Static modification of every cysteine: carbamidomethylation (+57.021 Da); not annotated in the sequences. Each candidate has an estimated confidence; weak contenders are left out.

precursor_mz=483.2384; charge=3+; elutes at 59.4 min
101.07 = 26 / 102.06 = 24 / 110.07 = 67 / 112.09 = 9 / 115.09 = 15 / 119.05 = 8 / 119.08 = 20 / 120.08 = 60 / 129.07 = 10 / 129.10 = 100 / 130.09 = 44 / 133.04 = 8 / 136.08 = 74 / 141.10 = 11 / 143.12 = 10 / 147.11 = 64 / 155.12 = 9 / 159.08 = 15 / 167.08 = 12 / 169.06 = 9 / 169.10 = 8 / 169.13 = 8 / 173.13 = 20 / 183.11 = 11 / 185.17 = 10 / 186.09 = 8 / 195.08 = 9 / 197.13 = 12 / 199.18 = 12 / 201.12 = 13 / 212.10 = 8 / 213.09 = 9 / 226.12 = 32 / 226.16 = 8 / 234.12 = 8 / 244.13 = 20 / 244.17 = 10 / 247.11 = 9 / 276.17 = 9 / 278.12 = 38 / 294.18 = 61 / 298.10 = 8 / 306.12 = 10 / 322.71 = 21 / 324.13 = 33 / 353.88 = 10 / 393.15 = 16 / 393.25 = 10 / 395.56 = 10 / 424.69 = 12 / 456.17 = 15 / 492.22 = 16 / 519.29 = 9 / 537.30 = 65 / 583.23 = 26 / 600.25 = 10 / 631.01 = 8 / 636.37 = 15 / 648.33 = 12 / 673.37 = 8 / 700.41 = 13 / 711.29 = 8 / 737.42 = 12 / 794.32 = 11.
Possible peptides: {"DAHCVQTVGSVFK": "99%"}
Intensity explained: 61%
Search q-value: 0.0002
Source protein: HEAT repeat-containing protein 1 (Heatr1, G3X9B1)
Species: Mus musculus
Stretches of unproven order: D1-H3, C4-V5, G9-S10
Peak assignments: y1 at 147.11, y2 at 294.18, y3 at 393.25, y3++ at 197.13, y5 at 537.30, y6 at 636.37, y7 at 737.42, b3 at 324.13, b5 at 583.23, b6 at 711.29, y1-H2O at 129.10, y1-NH3 at 130.09, y2-H2O at 276.17, y5-H2O at 519.29, b2-H2O at 169.06, b3-H2O at 306.12, b7-H2O at 794.32, a2 at 159.08, TV-CO internal at 173.13, TV-H2O internal at 183.11, TV internal at 201.12, VGS-H2O internal at 226.12, VGS internal at 244.13, HC internal at 298.10, immonium Q at 101.07, immonium H at 110.07, immonium F at 120.08, immonium C(cam) at 133.04

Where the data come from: Sample species: Mus musculus. The study measures protein turnover and expression of intestinal epithelial cell proteins in mice by in vivo stable isotope labelling over time. Five intestinal segments are compared, and germ-free mice are compared with conventionally raised mice. Sample details: fraction: SAX fraction pH 11. The peptides come from proteins digested with trypsin. Precursors were fragmented using HCD.